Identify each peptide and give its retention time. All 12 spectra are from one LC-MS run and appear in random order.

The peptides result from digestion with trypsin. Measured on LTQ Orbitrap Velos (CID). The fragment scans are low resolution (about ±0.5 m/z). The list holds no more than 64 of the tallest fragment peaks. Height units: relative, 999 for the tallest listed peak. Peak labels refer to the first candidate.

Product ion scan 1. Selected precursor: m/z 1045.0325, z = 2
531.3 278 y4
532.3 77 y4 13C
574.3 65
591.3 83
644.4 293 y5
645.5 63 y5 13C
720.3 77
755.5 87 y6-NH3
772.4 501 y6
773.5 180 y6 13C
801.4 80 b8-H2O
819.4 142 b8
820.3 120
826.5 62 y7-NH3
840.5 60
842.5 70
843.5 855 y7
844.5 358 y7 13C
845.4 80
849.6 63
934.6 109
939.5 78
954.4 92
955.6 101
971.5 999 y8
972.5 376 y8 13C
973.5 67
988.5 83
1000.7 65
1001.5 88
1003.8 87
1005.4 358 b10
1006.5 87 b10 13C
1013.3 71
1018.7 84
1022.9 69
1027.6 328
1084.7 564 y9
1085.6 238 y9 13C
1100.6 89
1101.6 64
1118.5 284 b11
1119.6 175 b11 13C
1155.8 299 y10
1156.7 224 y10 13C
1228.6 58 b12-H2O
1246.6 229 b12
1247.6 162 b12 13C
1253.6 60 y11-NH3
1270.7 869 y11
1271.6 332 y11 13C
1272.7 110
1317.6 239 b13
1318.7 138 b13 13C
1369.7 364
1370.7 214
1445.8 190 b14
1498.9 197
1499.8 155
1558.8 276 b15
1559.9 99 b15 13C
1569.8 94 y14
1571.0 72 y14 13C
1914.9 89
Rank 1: DADFADALDALKAQITPWK
Certainty: almost certain
tR = 73.9 min

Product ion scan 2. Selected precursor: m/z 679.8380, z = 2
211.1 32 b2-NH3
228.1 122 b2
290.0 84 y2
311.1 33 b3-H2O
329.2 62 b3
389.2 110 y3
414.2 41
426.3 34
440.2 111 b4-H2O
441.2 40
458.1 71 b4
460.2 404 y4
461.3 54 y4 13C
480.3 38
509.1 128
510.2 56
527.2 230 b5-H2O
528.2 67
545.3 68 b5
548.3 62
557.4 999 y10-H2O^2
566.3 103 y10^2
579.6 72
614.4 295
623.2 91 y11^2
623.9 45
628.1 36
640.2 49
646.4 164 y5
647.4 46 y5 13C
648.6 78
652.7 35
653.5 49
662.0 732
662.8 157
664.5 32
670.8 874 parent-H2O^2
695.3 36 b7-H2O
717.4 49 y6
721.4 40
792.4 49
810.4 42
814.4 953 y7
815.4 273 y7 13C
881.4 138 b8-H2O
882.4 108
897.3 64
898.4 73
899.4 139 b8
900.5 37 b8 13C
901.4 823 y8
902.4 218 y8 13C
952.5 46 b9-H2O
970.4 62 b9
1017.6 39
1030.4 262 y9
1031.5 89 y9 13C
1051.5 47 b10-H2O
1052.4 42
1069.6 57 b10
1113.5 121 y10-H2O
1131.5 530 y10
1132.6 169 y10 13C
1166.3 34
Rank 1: INTESPAWAVDR
Certainty: almost certain
tR = 43.7 min

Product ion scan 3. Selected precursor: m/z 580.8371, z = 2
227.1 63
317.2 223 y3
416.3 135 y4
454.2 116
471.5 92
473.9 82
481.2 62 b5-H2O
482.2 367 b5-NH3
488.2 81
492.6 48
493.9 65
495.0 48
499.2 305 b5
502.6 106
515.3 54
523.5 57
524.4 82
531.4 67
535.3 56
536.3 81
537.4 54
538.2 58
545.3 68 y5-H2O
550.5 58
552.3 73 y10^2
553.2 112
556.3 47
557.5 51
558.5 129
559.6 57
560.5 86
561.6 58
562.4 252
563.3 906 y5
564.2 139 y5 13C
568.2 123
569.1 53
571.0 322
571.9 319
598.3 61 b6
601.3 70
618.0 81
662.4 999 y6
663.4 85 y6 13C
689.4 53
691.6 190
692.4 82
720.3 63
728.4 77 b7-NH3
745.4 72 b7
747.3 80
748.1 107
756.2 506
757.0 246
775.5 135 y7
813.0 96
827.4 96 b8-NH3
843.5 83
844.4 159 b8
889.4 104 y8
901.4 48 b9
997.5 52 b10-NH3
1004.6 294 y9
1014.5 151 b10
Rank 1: GVDNLVFVGIK
Certainty: almost certain
tR = 63.3 min

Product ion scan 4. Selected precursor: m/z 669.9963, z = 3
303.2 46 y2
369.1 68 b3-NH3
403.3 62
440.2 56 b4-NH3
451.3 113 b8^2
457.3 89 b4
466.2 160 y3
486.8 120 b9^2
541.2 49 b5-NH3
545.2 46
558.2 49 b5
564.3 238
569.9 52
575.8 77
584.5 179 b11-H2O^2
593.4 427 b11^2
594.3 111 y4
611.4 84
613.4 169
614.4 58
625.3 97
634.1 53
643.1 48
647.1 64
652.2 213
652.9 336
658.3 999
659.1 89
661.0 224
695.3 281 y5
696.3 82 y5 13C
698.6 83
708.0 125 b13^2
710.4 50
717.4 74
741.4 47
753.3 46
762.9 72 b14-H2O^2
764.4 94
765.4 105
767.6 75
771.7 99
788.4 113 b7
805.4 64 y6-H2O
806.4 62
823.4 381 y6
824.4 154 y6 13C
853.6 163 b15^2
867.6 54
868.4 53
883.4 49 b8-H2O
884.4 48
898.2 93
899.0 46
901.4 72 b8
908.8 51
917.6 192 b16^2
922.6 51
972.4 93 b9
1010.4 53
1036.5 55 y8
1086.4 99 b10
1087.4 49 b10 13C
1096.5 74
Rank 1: QEQATTELANVQTQYQR
Certainty: almost certain
tR = 42.8 min

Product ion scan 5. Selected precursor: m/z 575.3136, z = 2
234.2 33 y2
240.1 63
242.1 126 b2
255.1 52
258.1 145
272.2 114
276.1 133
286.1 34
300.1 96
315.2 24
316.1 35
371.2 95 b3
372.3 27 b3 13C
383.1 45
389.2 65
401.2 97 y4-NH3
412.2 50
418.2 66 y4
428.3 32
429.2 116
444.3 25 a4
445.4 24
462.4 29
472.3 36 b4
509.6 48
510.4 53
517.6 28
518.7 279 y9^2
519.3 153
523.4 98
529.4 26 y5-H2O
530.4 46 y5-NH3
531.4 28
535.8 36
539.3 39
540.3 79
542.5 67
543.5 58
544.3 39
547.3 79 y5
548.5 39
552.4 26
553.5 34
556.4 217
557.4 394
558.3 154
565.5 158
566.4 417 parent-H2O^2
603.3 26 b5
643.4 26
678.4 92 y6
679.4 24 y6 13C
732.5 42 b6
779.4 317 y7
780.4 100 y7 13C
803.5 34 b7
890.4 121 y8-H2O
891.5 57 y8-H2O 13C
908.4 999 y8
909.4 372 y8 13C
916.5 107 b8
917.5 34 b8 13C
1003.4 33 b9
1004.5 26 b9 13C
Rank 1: LKETMEAISK
Certainty: almost certain
tR = 25.9 min

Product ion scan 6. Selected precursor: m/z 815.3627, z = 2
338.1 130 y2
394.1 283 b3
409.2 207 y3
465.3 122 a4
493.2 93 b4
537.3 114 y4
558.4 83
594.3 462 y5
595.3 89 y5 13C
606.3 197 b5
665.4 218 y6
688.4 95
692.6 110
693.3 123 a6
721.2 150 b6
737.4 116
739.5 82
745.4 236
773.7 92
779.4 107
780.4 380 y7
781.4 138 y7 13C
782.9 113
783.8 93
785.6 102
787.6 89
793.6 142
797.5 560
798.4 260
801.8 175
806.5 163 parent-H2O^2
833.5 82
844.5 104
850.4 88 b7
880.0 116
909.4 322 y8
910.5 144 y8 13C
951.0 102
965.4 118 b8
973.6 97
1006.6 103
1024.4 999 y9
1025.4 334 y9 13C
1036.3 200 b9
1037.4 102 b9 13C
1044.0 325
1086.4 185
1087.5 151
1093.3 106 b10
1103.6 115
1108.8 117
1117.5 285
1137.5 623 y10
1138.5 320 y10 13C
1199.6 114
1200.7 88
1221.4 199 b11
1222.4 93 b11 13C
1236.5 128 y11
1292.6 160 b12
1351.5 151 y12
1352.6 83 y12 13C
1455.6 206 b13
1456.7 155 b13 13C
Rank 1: MFDVLDEDAGQAYR
Certainty: almost certain
tR = 66.4 min

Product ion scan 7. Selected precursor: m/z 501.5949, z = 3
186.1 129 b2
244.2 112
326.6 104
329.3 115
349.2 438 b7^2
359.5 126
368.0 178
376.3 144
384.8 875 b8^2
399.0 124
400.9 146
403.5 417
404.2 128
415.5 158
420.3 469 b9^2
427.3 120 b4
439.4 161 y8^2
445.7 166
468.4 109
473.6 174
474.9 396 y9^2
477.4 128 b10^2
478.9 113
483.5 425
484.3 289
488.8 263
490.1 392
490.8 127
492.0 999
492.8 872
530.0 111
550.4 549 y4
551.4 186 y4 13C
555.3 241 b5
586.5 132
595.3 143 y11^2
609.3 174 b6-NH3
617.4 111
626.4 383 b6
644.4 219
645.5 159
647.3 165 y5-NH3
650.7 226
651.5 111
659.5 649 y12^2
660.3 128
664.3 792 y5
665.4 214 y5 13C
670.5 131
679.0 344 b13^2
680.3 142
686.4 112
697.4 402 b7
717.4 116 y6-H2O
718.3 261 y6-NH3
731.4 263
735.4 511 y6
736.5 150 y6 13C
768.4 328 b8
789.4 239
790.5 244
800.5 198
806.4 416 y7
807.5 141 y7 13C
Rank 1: GQQLQAAAANFQQK
Certainty: almost certain
tR = 35.4 min

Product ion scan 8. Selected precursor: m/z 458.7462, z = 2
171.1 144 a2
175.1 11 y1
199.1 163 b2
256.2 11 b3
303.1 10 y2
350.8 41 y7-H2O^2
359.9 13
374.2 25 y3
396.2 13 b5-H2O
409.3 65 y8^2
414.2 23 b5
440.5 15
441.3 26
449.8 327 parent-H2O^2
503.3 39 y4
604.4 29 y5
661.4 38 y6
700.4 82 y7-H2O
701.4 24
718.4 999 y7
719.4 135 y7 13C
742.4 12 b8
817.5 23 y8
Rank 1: VVGGTEAQR
Certainty: almost certain
tR = 14.5 min

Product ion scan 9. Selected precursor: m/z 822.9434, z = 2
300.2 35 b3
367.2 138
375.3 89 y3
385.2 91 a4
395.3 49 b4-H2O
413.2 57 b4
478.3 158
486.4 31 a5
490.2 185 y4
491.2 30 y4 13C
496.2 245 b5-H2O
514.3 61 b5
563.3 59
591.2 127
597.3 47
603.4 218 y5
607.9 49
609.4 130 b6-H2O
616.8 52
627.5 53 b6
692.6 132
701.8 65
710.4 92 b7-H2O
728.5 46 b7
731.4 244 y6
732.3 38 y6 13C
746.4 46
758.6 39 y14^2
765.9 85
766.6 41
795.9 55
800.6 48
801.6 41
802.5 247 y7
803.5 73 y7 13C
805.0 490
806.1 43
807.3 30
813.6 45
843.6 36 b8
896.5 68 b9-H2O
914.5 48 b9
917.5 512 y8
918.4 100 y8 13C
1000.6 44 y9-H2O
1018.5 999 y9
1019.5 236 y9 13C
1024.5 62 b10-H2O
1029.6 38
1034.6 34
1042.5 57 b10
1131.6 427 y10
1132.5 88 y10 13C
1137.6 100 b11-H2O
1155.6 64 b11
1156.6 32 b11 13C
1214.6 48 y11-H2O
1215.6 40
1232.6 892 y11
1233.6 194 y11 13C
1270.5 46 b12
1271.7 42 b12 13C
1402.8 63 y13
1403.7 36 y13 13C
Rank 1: ELGITLTDAQLDSLR
Certainty: almost certain
tR = 69.3 min

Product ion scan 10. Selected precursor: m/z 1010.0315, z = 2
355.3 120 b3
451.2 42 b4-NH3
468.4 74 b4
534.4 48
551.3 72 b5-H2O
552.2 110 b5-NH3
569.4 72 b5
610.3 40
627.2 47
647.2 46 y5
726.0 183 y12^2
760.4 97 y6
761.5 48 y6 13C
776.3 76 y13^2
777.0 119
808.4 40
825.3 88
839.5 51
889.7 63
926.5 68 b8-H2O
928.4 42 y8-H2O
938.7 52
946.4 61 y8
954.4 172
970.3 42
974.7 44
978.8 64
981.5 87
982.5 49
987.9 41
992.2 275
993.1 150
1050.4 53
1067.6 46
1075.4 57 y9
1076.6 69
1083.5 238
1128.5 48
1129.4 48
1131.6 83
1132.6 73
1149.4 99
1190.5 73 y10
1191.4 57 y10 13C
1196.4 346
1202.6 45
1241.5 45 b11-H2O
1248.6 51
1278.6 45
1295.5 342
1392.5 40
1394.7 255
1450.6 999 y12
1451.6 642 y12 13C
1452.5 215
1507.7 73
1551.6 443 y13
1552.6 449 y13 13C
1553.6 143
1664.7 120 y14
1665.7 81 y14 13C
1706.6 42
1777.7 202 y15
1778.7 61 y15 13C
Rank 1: QLLITPYDESVLEEIEK
Certainty: almost certain
tR = 77.0 min

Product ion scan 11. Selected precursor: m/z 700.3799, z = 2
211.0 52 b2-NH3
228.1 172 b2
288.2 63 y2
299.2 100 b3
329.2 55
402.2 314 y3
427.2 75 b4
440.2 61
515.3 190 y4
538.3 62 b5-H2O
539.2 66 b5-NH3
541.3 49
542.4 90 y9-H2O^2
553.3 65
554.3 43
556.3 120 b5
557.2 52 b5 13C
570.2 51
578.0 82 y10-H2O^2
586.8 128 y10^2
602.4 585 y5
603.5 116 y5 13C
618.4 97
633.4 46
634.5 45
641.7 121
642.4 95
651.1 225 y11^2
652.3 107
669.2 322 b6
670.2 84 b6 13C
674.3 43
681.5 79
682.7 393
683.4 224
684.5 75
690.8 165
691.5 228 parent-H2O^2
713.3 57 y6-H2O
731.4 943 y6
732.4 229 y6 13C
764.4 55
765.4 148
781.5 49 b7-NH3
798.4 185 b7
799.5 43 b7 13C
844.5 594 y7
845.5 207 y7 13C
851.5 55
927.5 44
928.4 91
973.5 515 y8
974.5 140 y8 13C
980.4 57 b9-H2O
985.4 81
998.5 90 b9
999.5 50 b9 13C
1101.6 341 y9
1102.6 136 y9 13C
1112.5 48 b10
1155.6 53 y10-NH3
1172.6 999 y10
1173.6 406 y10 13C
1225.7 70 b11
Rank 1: VQAQEIESLNIR
Certainty: almost certain
tR = 46.3 min

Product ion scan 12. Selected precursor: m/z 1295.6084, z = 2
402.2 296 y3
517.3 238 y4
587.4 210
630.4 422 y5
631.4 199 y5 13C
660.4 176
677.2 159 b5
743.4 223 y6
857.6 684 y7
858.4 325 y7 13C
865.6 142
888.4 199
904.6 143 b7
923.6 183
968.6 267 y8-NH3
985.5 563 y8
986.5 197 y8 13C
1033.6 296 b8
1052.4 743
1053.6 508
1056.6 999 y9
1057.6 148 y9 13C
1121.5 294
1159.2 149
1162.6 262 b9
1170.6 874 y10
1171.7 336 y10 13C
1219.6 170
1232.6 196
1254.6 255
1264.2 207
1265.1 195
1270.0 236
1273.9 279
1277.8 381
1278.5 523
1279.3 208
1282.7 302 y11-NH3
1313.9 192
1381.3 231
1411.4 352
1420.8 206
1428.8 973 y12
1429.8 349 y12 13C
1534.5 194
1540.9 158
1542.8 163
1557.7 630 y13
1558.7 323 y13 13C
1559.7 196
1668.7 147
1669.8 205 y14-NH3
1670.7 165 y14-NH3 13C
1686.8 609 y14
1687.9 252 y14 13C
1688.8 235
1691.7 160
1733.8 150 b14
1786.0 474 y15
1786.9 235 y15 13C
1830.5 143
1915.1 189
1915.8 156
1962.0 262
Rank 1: WFVDEQVEEEENAQNIIDNLR
Certainty: almost certain
tR = 77.8 min